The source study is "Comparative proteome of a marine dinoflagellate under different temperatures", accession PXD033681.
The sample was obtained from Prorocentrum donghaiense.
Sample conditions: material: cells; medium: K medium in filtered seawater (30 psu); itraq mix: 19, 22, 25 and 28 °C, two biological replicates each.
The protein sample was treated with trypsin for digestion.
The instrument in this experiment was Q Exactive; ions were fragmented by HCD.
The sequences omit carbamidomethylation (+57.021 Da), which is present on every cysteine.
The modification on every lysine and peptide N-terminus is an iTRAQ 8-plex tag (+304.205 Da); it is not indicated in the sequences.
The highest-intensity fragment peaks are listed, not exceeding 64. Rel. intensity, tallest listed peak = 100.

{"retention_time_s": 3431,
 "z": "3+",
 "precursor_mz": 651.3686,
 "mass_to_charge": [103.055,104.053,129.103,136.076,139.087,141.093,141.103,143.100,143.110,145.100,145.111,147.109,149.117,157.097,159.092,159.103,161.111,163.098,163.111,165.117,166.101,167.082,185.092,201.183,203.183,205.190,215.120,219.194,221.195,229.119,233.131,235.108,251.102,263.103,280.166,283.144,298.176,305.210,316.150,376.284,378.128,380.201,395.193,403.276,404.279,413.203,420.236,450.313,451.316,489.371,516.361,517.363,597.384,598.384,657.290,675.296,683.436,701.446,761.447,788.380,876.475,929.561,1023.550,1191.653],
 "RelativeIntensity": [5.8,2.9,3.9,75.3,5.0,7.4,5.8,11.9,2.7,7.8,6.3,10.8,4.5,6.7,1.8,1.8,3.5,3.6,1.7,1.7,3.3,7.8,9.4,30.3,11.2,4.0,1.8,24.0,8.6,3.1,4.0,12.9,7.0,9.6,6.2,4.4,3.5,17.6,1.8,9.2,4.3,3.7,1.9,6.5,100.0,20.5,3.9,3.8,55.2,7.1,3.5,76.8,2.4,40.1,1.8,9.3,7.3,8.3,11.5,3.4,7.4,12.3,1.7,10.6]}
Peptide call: VIPSLDFDYFK (prob. 99%)
PTMs: only the fixed ones | Theoretical neutral mass: 1951.0916 Da | Precursor error: -3.9 ppm | Matched intensity: 71% | Bond coverage: 8 of 10 | Residues whose order the peaks leave open: P3-S4, L5-D6
Peak identities: 136.076: Imm-Y, 157.097: internal PS-CO, 167.082: internal PS-H2O, 185.092: internal PS, 229.119: internal LD, 235.108: internal DF-CO, 263.103: internal DF, 280.166: internal IPS-H2O, 298.176: internal IPS, 305.210: intact tag, 316.150: internal SLD, 376.284: a1, 378.128: internal DFD, 404.279: b1, 413.203: internal PSLD, 451.316: y1, 489.371: a2, 517.363: b2, 598.384: y2, 675.296: internal PSLDFD, 683.436: b4-H2O, 701.446: b4, 761.447: y3, 876.475: y4, 929.561: b6, 1023.550: y5, 1191.653: b8